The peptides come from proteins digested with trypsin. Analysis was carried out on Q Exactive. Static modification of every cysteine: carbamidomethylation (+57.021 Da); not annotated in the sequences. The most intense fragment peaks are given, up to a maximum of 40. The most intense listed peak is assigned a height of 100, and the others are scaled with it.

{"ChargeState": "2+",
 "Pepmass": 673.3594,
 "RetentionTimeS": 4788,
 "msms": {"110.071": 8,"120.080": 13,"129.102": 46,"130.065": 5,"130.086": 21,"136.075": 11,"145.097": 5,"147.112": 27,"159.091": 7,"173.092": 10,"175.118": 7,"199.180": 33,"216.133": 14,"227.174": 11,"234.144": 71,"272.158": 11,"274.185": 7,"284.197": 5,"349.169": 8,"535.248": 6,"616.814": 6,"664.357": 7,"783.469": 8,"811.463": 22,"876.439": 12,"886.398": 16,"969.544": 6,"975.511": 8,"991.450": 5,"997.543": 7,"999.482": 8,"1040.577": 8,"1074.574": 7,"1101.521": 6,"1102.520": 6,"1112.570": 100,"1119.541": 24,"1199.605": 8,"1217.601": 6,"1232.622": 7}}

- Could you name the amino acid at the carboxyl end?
  Lysine, written K.

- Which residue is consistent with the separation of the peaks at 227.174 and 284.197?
  Peak-to-peak difference 57.023; matches glycine (G), residue mass 57.021.

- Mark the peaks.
  129.102 is y1-H2O, 130.086 is y1-NH3, 147.112 is y1, 159.091 is Imm-W, 199.180 is a2, 216.133 is y2-H2O, 227.174 is b2, 234.144 is y2, 284.197 is b3, 349.169 is y3, 535.248 is y4, 616.814 is y10++, 664.357 is parent-H2O++, 783.469 is a7, 811.463 is b7, 969.544 is a8, 997.543 is b8, 1101.521 is y9-H2O, 1102.520 is y9-NH3, 1112.570 is b9, 1119.541 is y9, 1199.605 is b10, 1232.622 is y10

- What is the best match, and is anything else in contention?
  LLGLREEWDSK 99%

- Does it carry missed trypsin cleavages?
  After R5; 1 in total.